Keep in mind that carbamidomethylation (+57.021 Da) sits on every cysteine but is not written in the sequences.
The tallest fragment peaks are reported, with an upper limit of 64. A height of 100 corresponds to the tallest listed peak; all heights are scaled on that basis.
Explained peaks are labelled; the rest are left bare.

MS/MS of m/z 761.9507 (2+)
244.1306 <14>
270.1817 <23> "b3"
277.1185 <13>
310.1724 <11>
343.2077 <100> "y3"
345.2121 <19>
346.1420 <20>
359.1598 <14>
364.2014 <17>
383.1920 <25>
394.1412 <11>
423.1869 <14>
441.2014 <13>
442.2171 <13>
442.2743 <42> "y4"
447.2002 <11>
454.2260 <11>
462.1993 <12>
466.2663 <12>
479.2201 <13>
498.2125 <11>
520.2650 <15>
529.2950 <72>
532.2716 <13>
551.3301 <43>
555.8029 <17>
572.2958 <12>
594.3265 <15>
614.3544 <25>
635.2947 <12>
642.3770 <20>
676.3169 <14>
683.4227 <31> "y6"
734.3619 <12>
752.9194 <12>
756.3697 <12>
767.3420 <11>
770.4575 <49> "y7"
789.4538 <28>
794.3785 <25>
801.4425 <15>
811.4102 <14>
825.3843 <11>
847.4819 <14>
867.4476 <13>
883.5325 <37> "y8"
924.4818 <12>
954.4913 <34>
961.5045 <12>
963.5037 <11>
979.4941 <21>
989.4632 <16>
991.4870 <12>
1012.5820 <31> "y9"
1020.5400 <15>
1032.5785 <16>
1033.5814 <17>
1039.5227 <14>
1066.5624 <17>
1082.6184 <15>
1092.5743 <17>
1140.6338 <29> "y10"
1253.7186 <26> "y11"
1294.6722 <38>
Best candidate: GLVLQELSQIVPAR [99%]
PTMs: none | Chemical formula: C68H119N19O20 | Explained intensity: 28% | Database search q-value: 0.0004 | Stretches of unproven order: G1-V3, Q9-I10, P12-R14

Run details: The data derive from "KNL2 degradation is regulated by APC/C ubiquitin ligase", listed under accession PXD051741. Biological source: Arabidopsis thaliana. Digestion protease: trypsin. The spectra were recorded on maXis.